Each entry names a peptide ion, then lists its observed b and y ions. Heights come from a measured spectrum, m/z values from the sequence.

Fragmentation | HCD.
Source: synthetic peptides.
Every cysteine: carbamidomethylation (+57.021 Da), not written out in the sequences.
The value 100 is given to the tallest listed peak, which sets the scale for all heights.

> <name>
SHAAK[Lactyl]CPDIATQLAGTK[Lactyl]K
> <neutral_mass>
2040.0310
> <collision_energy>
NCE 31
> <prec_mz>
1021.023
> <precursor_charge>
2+
"m/z","Rel. Int.","Annotation"
"147.1128","16","y1"
"225.0982","77","b2"
"296.1353","70","b3"
"347.2289","13","y2"
"367.1725","46","b4"
"448.2766","4","y3"
"505.2980","31","y4"
"567.2885","100","b5"
"576.3351","25","y5"
"689.4192","10","y6"
"817.4778","4","y7"
"918.5255","4","y8"
"989.5626","27","y9"
"1102.6466","17","y10"
"1217.6736","2","y11"
"1314.7263","31","y12"
"1593.7689","10","b15"
//

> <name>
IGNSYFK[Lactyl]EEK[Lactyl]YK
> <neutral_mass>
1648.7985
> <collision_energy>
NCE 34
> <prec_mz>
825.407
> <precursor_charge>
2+
"m/z","Rel. Int.","Annotation"
"147.1128","16","y1"
"171.1128","17","b2"
"285.1557","15","b3"
"310.1761","29","y2"
"372.1878","13","b4"
"484.7504","2","y6++"
"510.2922","41","y3"
"535.2511","2","b5"
"558.2846","5","y7++"
"639.3348","37","y4"
"682.3195","2","b6"
"768.3774","53","y5"
"968.4935","67","y6"
"1115.5619","100","y7"
"1278.6252","33","y8"
"1365.6572","23","y9"
"1479.7002","5","y10"
"1536.7217","16","y11"
//

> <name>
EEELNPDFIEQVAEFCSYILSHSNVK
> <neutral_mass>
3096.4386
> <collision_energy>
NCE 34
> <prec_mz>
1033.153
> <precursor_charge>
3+
"m/z","Rel. Int.","Annotation"
"147.1128","17","y1"
"246.1812","11","y2"
"259.0925","94","b2"
"360.2242","17","y3"
"388.1351","98","b3"
"447.2562","51","y4"
"501.2191","13","b4"
"584.3151","59","y5"
"615.2620","11","b5"
"671.3471","100","y6"
"727.8585","13","y12++"
"784.4312","61","y7"
"827.8983","14","y14++"
"897.5153","37","y8"
"1060.5786","32","y9"
"1062.5251","14","y18++"
"1147.6106","48","y10"
"1242.0992","17","y21++"
"1307.6412","65","y11"
"1454.7097","69","y12"
"1583.7522","39","y13"
"1654.7894","73","y14"
"1753.8578","20","y15"
//

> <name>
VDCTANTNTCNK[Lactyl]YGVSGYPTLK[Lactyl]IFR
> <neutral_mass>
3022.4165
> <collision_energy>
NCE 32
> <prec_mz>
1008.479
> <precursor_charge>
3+
"m/z","Rel. Int.","Annotation"
"175.1190","18","y1"
"215.1026","9","b2"
"322.1874","15","y2"
"435.2714","6","y3"
"473.7896","23","y7++"
"555.3213","10","y8++"
"627.3481","4","y10++"
"635.3875","14","y4"
"748.4716","2","y5"
"786.9247","2","y13++"
"849.5193","3","y6"
"946.5720","100","y7"
"1109.6354","6","y8"
"1166.6569","28","y9"
"1253.6888","60","y10"
"1352.7572","2","y11"
"1409.7787","7","y12"
"1572.8420","5","y13"
//

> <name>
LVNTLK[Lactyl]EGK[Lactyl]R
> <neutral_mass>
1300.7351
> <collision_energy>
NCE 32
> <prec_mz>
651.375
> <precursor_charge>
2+
"m/z","Rel. Int.","Annotation"
"175.1190","66","y1"
"213.1598","40","b2"
"375.2350","4","y2"
"381.2112","7","y5++"
"428.2504","9","b4"
"432.2565","35","y3"
"437.7533","7","y6++"
"488.2771","6","y7++"
"541.3344","4","b5"
"545.2986","10","y8++"
"561.2991","59","y4"
"564.3190","5","b9++"
"594.8328","1","y9++"
"761.4152","100","y5"
"870.4931","1","b7"
"874.4993","41","y6"
"927.5146","1","b8"
"975.5469","33","y7"
"1089.5898","81","y8"
"1127.6306","1","b9"
"1188.6583","7","y9"
//

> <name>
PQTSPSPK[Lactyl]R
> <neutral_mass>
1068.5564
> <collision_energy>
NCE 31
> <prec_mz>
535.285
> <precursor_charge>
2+
"m/z","Rel. Int.","Annotation"
"175.1190","14","y1"
"226.1186","77","b2"
"280.1635","1","y4++"
"327.1663","14","b3"
"328.6899","11","y5++"
"372.2060","2","y6++"
"375.2350","1","y2"
"414.1983","11","b4"
"472.2878","10","y3"
"486.7591","2","y8++"
"511.2511","1","b5"
"559.3198","6","y4"
"598.2831","1","b6"
"656.3726","62","y5"
"695.3359","1","b7"
"743.4046","34","y6"
"844.4523","100","y7"
"972.5109","18","y8"
//

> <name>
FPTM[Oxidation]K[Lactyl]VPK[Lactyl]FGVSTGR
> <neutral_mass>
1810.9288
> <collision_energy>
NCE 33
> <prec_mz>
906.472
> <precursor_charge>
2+
"m/z","Rel. Int.","Annotation"
"175.1190","3","y1"
"232.1404","3","y2"
"245.1284","4","b2"
"333.1881","1","y3"
"346.1761","4","b3"
"420.2201","5","y4"
"493.2115","3","b4"
"510.7773","4","y9++"
"519.2885","1","y5"
"576.3100","6","y6"
"693.3276","6","b5"
"723.3784","6","y7"
"792.3961","7","b6"
"832.9374","1","y14++"
"889.4488","1","b7"
"923.4945","3","y8"
"1020.5472","100","y9"
"1119.6157","18","y10"
"1319.7318","10","y11"
"1466.7672","2","y12"
"1567.8148","3","y13"
//

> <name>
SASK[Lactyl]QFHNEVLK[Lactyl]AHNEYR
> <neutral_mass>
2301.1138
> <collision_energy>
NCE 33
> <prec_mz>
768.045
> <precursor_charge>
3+
"m/z","Rel. Int.","Annotation"
"159.0764","37","b2"
"175.1190","31","y1"
"338.1823","61","y2"
"359.6670","19","y5++"
"395.1855","15","y6++"
"467.2249","13","y3"
"495.2436","23","y7++"
"551.2516","18","b9++"
"551.7856","14","y8++"
"574.2831","7","b5"
"581.2678","49","y4"
"601.3198","6","y9++"
"718.3267","70","y5"
"722.8626","20","y11++"
"789.3638","100","y6"
"791.3920","54","y12++"
"858.4105","7","b7"
"861.4339","7","b14++"
"864.9263","26","y13++"
"918.4554","7","b15++"
"928.9556","18","y14++"
"972.4534","11","b8"
"989.4799","79","y7"
"1029.0135","15","y15++"
"1064.5083","7","b17++"
"1072.5297","29","y16++"
"1101.4960","32","b9"
"1102.5640","58","y8"
"1200.5643","26","b10"
"1201.6324","17","y9"
"1313.6484","21","b11"
"1330.6750","35","y10"
"1444.7179","24","y11"
"1513.7645","7","b12"
//

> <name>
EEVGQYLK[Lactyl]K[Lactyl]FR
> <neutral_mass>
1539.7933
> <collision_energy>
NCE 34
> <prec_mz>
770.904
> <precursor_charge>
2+
"m/z","Rel. Int.","Annotation"
"175.1190","32","y1"
"259.0925","53","b2"
"322.1874","24","y2"
"358.1609","6","b3"
"418.2554","2","y5++"
"499.7871","3","y6++"
"522.3035","41","y3"
"706.3043","2","b6"
"722.4196","57","y4"
"835.5036","67","y5"
"998.5670","95","y6"
"1126.6255","20","y7"
"1183.6470","100","y8"
"1282.7155","24","y9"
//

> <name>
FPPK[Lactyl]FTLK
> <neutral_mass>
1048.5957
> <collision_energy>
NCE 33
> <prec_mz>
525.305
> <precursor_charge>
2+
"m/z","Rel. Int.","Annotation"
"147.1128","13","y1"
"245.1284","10","b2"
"260.1969","4","y2"
"361.2445","3","y3"
"403.2445","16","y6++"
"451.7709","69","y7++"
"508.3130","9","y4"
"542.2973","3","b4"
"708.4291","6","y5"
"790.4134","1","b6"
"805.4818","100","y6"
"902.5346","12","y7"
//

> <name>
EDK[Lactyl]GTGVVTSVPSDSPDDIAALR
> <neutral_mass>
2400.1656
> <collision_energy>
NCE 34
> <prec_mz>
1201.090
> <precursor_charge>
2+
"m/z","Rel. Int.","Annotation"
"175.1190","6","y1"
"288.2030","2","y2"
"359.2401","2","y3"
"430.2773","3","y4"
"445.1929","4","b3"
"502.2144","2","b4"
"543.3613","15","y5"
"603.2620","2","b5"
"658.3882","10","y6"
"660.2835","3","b6"
"759.3519","6","b7"
"773.4152","1","y7"
"858.4203","3","b8"
"870.4680","7","y8"
"957.5000","26","y9"
"959.4680","2","b9"
"1072.5270","2","y10"
"1159.5590","3","y11"
"1256.6117","100","y12"
"1355.6802","9","y13"
"1442.7122","12","y14"
"1543.7599","19","y15"
"1642.8282","15","y16"
"1741.8967","1","y17"
"1798.9181","3","y18"
"1956.9873","2","y20"
//

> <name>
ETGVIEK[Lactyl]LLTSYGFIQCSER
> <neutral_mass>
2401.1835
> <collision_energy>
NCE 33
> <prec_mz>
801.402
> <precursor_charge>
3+
"m/z","Rel. Int.","Annotation"
"175.1190","51","y1"
"231.0975","13","b2"
"288.1190","24","b3"
"304.1616","17","y2"
"387.1874","55","b4"
"391.1936","33","y3"
"415.2187","5","b7++"
"471.7608","7","b8++"
"498.7320","10","y8++"
"500.2715","22","b5"
"623.7797","5","y10++"
"629.3141","17","b6"
"829.4302","58","b7"
"942.5142","69","b8"
"996.4567","100","y8"
"1055.5983","24","b9"
"1156.6460","4","b10"
"1463.7628","4","b13"
//

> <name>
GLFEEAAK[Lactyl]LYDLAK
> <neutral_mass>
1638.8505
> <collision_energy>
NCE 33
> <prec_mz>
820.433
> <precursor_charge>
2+
"m/z","Rel. Int.","Annotation"
"147.1128","33","y1"
"171.1128","32","b2"
"218.1499","43","y2"
"318.1812","41","b3"
"331.2340","45","y3"
"446.2609","68","y4"
"447.2238","12","b4"
"461.7658","4","y7++"
"497.2844","2","y8++"
"576.2664","3","b5"
"609.3243","92","y5"
"647.3035","5","b6"
"718.3406","6","b7"
"722.4083","90","y6"
"735.3798","3","y12++"
"922.5244","78","y7"
"993.5615","95","y8"
"1064.5986","100","y9"
"1193.6412","73","y10"
"1322.6838","50","y11"
"1469.7522","11","y12"
//

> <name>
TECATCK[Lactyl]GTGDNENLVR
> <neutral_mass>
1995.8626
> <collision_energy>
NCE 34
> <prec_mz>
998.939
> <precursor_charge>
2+
"m/z","Rel. Int.","Annotation"
"175.1190","28","y1"
"231.0975","16","b2"
"274.1874","8","y2"
"387.2714","6","y3"
"501.3144","16","y4"
"744.3999","28","y6"
"859.4268","9","y7"
"916.4483","29","y8"
"1017.4960","25","y9"
"1074.5175","100","y10"
"1274.6335","35","y11"
//